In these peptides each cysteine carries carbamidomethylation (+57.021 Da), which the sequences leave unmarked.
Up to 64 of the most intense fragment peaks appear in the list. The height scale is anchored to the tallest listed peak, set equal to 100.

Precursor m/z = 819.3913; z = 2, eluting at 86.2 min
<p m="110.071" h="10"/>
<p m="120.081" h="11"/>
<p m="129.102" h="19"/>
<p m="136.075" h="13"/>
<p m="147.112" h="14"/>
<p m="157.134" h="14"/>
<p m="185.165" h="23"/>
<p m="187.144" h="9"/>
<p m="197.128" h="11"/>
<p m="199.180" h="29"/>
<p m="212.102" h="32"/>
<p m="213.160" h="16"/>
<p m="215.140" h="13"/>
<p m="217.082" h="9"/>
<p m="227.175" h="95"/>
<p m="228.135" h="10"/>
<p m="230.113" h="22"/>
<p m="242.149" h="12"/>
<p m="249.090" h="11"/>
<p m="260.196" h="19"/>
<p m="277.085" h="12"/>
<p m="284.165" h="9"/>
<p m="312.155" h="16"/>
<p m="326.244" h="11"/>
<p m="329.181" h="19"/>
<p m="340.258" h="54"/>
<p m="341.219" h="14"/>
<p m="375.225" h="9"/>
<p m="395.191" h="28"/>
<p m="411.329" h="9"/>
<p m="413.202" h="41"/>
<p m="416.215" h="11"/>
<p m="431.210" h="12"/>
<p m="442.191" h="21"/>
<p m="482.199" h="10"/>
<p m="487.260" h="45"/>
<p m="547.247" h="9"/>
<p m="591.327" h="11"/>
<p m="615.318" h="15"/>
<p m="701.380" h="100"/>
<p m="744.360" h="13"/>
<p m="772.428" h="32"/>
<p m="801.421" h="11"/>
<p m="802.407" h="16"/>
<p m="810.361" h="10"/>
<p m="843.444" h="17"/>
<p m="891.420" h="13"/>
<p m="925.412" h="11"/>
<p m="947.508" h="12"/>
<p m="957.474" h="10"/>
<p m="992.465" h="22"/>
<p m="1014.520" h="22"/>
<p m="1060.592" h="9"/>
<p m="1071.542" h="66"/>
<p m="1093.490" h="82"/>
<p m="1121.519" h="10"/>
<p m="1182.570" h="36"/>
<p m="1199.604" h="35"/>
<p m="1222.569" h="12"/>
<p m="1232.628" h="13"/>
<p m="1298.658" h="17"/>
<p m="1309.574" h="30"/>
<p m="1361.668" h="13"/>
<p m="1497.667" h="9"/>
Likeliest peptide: M[+15.9949]EEGDLEQVTETLK
ID confidence: 90%
Modifications: oxidation on M1 | Molecular formula: C67H112N16O29S | Matched intensity: 11% | Backbone bonds with an ion: 7 of 13 | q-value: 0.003 | Precursor neutral mass: 1636.768 Da | Residues whose order the peaks leave open: M1-E2, G4-D5, E7-V9, T10-T12
Fragment assignments:
147.112 → y1
260.196 → y2
591.327 → y5
947.508 → y8
1060.592 → y9
1232.628 → y11
1361.668 → y12
277.085 → b2
129.102 → y1-H2O
801.421 → y7-NH3
249.090 → a2
810.361 → prec-H2O²⁺

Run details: The digest was prepared with trypsin. Fragmentation mode: HCD.